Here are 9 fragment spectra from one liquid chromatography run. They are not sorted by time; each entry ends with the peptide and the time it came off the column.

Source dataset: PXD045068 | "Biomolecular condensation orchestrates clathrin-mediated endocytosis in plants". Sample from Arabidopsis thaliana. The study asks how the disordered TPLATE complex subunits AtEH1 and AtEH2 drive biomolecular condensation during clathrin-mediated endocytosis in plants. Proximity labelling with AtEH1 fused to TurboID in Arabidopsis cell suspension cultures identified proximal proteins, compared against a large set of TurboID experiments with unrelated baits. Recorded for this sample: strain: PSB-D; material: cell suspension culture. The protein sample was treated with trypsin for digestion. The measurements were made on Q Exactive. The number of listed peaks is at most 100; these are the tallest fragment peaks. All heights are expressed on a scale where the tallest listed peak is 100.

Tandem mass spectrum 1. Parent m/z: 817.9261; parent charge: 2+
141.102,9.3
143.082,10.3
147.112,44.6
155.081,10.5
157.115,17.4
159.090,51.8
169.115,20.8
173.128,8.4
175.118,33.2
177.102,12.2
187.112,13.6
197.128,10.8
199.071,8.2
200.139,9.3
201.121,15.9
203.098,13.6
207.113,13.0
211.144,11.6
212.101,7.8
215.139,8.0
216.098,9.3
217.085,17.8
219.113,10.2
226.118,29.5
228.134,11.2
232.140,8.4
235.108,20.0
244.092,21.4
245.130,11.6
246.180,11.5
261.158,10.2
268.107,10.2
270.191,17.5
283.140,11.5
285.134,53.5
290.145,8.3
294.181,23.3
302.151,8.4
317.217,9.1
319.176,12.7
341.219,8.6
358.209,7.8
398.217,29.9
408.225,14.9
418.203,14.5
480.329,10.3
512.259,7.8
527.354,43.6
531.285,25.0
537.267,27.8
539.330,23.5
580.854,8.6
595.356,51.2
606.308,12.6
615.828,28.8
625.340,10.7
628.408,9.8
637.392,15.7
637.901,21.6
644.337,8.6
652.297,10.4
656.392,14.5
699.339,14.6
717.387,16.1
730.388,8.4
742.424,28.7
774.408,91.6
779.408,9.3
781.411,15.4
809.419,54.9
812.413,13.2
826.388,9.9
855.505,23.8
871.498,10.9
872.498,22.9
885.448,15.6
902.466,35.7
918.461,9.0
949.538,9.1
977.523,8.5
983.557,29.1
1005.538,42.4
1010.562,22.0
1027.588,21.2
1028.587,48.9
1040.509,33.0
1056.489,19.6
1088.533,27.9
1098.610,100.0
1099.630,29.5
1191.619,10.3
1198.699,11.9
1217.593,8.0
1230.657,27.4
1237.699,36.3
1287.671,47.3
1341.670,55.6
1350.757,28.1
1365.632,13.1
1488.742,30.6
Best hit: RIPLDFLQDENFK, 99%
Marked peaks: 147.112 (y1), 270.191 (b2), 294.181 (y2), 408.225 (y3), 480.329 (b4), 537.267 (y4), 595.356 (b5), 652.297 (y5), 742.424 (b6), 809.419 (p-NH3++), 855.505 (b7), 983.557 (b8), 1040.509 (y8), 1098.610 (b9), 1341.670 (b11), 1488.742 (b12)
Eluted at 39.7 min

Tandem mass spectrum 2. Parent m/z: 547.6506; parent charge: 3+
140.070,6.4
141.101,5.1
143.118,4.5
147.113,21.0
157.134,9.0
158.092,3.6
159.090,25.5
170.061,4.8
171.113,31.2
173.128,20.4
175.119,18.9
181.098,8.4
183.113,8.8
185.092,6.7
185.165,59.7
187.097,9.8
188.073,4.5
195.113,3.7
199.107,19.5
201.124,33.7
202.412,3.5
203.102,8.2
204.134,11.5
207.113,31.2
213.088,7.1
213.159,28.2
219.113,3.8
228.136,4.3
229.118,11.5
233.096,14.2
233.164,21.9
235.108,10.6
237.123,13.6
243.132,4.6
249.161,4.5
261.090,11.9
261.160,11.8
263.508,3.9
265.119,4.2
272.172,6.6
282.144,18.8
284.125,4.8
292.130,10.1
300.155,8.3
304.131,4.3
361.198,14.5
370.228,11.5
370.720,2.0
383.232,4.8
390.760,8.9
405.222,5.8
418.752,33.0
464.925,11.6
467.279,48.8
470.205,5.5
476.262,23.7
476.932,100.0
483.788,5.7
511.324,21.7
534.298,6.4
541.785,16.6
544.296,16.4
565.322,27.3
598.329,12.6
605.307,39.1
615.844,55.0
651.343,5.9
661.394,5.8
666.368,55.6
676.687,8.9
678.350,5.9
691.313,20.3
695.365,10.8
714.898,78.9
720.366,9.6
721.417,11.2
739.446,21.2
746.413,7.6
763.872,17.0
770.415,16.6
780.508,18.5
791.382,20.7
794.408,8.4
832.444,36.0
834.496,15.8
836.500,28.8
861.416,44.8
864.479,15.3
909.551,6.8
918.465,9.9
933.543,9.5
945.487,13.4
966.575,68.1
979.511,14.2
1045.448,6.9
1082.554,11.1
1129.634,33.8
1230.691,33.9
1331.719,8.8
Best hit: VLPTTYGELRPPLGK, 99%
Marked peaks: 147.113 (y1), 185.165 (a2), 204.134 (y2), 213.159 (b2), 282.144 (PTT-H2O internal), 300.155 (PTT internal), 390.760 (y7++), 476.932 (y13+++), 483.788 (y9++), 511.324 (y5), 565.322 (y10++), 615.844 (y11++), 666.368 (y12++), 714.898 (y13++), 780.508 (y7), 909.551 (y8), 966.575 (y9), 1129.634 (y10), 1230.691 (y11), 1331.719 (y12)
Eluted at 32.9 min

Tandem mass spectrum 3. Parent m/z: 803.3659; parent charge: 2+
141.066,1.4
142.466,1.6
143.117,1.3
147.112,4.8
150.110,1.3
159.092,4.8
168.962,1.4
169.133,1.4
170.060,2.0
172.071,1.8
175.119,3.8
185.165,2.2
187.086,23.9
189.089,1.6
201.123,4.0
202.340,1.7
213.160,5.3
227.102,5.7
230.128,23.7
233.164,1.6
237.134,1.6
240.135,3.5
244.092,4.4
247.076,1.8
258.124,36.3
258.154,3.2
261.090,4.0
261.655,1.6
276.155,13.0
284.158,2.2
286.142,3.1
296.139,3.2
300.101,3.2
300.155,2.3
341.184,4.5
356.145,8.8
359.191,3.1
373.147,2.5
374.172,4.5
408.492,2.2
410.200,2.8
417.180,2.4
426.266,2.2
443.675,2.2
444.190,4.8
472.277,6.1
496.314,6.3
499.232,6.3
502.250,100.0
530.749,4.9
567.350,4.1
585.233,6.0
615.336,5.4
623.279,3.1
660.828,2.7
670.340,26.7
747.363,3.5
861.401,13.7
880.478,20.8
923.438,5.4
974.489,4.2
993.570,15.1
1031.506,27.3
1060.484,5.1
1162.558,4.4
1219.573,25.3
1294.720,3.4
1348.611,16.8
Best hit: AWEGMGIDMIPEEK, 99%
Marked peaks: 147.112 (y1), 159.092 (imm(W)), 227.102 (PE internal), 230.128 (a2), 247.076 (DM internal), 258.124 (b2), 276.155 (y2), 286.142 (GID internal), 356.145 (PEE internal), 417.180 (MGID internal), 444.190 (b4), 502.250 (y4), 615.336 (y5), 861.401 (y7), 974.489 (y8), 1031.506 (y9), 1162.558 (y10), 1219.573 (y11), 1348.611 (y12)
Eluted at 38.4 min

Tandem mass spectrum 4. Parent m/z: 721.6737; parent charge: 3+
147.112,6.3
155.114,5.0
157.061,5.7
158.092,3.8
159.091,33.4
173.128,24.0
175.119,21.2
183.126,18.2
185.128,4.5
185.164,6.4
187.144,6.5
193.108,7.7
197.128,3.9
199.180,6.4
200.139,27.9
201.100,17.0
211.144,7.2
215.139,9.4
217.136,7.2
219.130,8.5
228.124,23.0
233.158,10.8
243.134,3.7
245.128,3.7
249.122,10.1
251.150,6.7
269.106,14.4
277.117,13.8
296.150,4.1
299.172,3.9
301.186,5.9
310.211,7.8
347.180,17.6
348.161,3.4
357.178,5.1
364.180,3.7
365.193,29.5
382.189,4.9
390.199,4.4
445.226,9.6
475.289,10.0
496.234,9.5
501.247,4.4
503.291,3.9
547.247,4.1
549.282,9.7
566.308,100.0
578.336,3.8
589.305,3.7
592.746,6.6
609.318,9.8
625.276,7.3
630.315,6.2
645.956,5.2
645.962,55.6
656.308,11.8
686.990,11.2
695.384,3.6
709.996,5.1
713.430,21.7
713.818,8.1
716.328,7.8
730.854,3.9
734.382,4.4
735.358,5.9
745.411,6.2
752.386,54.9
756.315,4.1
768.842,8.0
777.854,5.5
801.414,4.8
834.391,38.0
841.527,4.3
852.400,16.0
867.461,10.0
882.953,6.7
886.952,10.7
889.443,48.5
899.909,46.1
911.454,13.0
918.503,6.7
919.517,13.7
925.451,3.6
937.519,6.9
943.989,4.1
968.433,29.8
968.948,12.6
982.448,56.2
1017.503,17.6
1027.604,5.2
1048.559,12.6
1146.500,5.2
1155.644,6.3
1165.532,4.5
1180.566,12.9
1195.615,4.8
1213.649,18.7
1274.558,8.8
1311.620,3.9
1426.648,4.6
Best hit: NLHMLQDMYQHWPFFR, 99%
Marked peaks: 158.092 (y1-NH3), 159.091 (imm(W)), 175.119 (y1), 200.139 (a2), 245.128 (PF internal), 251.150 (LH internal), 269.106 (HM internal), 347.180 (b3-H2O), 348.161 (b3-NH3), 357.178 (LQD internal), 365.193 (b3), 382.189 (LHM internal), 445.226 (y6++), 496.234 (b4), 549.282 (y4-NH3), 566.308 (y4), 609.318 (b5), 645.962 (y14+++), 656.308 (y9++), 713.818 (y10++), 735.358 (y5-NH3), 752.386 (y5), 768.842 (y11-H2O++), 777.854 (y11++), 834.391 (y12++), 852.400 (b7), 889.443 (y6), 899.909 (y13++), 968.433 (y14++), 1017.503 (y7), 1146.500 (b9), 1180.566 (y8), 1274.558 (b10), 1311.620 (y9), 1426.648 (y10)
Eluted at 45.2 min

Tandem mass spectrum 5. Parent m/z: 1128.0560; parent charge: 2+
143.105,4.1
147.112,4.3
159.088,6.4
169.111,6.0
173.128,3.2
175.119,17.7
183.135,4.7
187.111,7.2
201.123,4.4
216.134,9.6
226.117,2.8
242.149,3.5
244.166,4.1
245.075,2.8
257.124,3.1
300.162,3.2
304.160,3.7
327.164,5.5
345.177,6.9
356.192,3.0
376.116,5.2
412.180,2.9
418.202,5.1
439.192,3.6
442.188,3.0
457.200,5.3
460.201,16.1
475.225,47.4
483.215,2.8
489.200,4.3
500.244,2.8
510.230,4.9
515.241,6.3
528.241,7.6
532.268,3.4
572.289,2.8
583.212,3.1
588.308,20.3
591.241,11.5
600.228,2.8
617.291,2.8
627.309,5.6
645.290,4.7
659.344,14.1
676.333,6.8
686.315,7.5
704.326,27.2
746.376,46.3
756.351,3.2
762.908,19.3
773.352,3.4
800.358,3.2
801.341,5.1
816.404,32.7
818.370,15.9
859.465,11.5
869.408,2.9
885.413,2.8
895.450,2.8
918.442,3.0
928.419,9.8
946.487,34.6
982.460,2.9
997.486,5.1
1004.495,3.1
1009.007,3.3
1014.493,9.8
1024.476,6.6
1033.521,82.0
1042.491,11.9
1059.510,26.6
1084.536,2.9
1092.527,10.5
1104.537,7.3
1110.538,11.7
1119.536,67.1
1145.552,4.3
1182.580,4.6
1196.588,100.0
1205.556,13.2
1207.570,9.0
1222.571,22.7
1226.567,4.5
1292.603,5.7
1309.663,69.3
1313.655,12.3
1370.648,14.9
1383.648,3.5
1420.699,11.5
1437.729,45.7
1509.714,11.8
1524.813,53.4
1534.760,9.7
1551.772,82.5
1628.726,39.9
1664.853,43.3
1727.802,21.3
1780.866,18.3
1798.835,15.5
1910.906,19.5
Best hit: SKEDMLNQLYSSISAIGNER, 99%
Marked peaks: 173.128 (SI-CO internal), 175.119 (y1), 201.123 (SI internal), 216.134 (b2), 242.149 (QL internal), 245.075 (ED internal), 304.160 (y2), 327.164 (b3-H2O), 345.177 (b3), 356.192 (LNQ internal), 376.116 (EDM internal), 418.202 (y3), 442.188 (b4-H2O), 460.201 (b4), 475.225 (y4), 489.200 (EDML internal), 588.308 (y5), 591.241 (b5), 659.344 (y6), 676.333 (a6), 686.315 (b6-H2O), 704.326 (b6), 746.376 (y7), 800.358 (b7-H2O), 801.341 (b7-NH3), 818.370 (b7), 859.465 (y8), 928.419 (b8-H2O), 946.487 (y9), 1033.521 (y10), 1042.491 (b9-NH3), 1059.510 (b9), 1084.536 (y19++), 1119.536 (p-NH3++), 1196.588 (y11), 1205.556 (b10-NH3), 1222.571 (b10), 1309.663 (y12), 1420.699 (y13-NH3), 1437.729 (y13), 1509.714 (b13), 1534.760 (y14-NH3), 1551.772 (y14), 1664.853 (y15), 1780.866 (b16), 1910.906 (y17)
Probably mixed in: AAEGGAAVEEYDYLPFFYSR, 2+, precursor 1128.01. Ions: 457.200 (b6), 528.241 (b7), 627.309 (b8), 756.351 (b9), 816.404 (y6), 1207.570 (y9), 1628.726 (y12), 1798.835 (y14)
Eluted at 45.3 min

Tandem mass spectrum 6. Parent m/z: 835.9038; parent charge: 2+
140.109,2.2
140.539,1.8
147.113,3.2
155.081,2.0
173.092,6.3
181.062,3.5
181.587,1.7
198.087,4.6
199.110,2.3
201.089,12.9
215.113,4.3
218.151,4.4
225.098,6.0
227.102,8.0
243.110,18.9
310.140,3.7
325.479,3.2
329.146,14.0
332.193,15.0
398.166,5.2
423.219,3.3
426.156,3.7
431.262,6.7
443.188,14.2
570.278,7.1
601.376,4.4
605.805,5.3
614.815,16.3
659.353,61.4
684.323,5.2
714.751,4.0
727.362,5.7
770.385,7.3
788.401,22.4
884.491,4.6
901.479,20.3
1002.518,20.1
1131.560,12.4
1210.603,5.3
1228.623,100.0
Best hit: AEQNPETLEPMVNAK, 99%
Marked peaks: 147.113 (y1), 173.092 (a2), 199.110 (PE-CO internal), 201.089 (b2), 215.113 (QN-CO internal), 218.151 (y2), 227.102 (PE internal), 243.110 (QN internal), 329.146 (b3), 332.193 (y3), 426.156 (b4-NH3), 431.262 (y4), 443.188 (b4), 570.278 (PETLE internal), 605.805 (y11-H2O++), 614.815 (y11++), 659.353 (y6), 770.385 (y7-H2O), 788.401 (y7), 901.479 (y8), 1002.518 (y9), 1131.560 (y10), 1210.603 (y11-H2O), 1228.623 (y11)
Eluted at 28.6 min

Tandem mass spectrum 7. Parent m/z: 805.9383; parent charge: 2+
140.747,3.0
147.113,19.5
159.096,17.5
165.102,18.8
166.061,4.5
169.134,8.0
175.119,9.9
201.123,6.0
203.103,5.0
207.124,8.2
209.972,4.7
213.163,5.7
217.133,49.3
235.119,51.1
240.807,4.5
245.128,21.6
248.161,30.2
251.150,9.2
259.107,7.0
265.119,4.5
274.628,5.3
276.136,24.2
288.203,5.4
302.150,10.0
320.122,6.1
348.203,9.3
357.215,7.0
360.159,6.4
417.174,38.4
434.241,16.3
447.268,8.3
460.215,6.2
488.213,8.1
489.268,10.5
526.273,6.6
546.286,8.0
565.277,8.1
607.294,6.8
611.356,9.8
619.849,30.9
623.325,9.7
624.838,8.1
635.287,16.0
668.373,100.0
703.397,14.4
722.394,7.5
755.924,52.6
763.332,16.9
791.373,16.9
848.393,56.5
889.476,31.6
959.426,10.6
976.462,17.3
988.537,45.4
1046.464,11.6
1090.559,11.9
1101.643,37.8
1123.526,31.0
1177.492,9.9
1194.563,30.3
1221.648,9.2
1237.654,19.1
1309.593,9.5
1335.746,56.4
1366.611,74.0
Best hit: FQPHLVWTLDQVK, 99%
Marked peaks: 147.113 (y1), 259.107 (b2-NH3), 276.136 (b2), 348.203 (PHL internal), 357.215 (y3-NH3), 447.268 (PHLV internal), 489.268 (y4), 619.849 (y10++), 623.325 (b5), 668.373 (y11++), 703.397 (y6), 722.394 (b6), 889.476 (y7), 988.537 (y8), 1101.643 (y9), 1221.648 (y10-NH3), 1237.654 (b10), 1335.746 (y11)
Eluted at 38.2 min

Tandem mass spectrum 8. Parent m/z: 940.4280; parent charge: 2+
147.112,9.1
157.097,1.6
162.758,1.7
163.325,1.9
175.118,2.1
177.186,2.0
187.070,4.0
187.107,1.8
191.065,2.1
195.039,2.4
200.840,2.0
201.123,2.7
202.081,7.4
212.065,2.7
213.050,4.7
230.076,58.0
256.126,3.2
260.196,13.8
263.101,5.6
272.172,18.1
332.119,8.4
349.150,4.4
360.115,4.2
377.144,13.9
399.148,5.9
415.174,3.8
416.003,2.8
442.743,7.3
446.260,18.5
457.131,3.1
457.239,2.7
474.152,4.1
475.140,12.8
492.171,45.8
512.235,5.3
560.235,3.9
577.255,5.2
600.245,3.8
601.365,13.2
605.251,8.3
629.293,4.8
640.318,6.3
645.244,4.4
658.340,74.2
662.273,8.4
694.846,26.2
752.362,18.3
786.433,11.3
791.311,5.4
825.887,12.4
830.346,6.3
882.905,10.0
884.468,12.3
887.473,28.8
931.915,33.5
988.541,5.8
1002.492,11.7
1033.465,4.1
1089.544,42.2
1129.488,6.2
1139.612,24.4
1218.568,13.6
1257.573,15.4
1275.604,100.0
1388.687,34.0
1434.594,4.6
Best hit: DNFDLGESDTKPDGELK, 99%
Marked peaks: 147.112 (y1), 187.070 (GE internal), 202.081 (a2), 212.065 (b2-H2O), 213.050 (b2-NH3), 230.076 (b2), 260.196 (y2), 263.101 (FD internal), 349.150 (a3), 360.115 (b3-NH3), 377.144 (b3), 399.148 (PDGE internal), 446.260 (y4), 475.140 (b4-NH3), 492.171 (b4), 512.235 (PDGEL internal), 577.255 (a5), 605.251 (b5), 629.293 (y12-H2O++), 640.318 (y6-H2O), 645.244 (b6-NH3), 658.340 (y6), 662.273 (b6), 694.846 (y13++), 752.362 (y14++), 786.433 (y7), 791.311 (b7), 825.887 (y15++), 882.905 (y16++), 887.473 (y8), 931.915 (p-NH3++), 1002.492 (y9), 1089.544 (y10), 1218.568 (y11), 1257.573 (y12-H2O), 1275.604 (y12), 1388.687 (y13), 1434.594 (b13)
Eluted at 28.6 min

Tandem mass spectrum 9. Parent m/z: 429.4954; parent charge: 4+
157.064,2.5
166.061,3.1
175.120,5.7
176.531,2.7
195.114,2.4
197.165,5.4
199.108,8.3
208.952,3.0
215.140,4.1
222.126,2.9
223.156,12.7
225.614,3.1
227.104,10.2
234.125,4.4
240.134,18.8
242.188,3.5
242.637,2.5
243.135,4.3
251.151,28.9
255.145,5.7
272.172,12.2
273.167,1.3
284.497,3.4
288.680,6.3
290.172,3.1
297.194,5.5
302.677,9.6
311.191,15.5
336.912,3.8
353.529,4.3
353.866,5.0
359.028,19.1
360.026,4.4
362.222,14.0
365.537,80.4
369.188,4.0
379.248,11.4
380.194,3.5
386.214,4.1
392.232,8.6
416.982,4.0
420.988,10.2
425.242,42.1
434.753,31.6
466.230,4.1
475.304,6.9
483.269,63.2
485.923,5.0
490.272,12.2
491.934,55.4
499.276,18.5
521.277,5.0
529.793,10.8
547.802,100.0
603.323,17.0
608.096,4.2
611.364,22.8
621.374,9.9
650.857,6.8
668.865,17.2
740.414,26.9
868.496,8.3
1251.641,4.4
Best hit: KLHLEPEKEKPNPR, 99%
Marked peaks: 175.120 (y1), 199.108 (EP-CO internal), 215.140 (LE-CO internal), 223.156 (LH-CO internal), 227.104 (EP internal), 242.188 (b2), 243.135 (LE internal), 251.151 (LH internal), 255.145 (y2-NH3), 272.172 (y2), 290.172 (y7+++), 302.677 (b5-NH3++), 311.191 (b5++), 362.222 (b3-NH3), 365.537 (y9+++), 369.188 (y3-NH3), 379.248 (b3), 380.194 (HLE internal), 386.214 (y3), 425.242 (p-NH3++++), 434.753 (y7++), 475.304 (b4-NH3), 483.269 (y4), 490.272 (y8-H2O++), 491.934 (y12+++), 499.276 (y8++), 547.802 (y9++), 603.323 (y10-H2O++), 611.364 (y5), 621.374 (b5), 668.865 (y11++), 740.414 (y6), 868.496 (y7)
Eluted at 20.7 min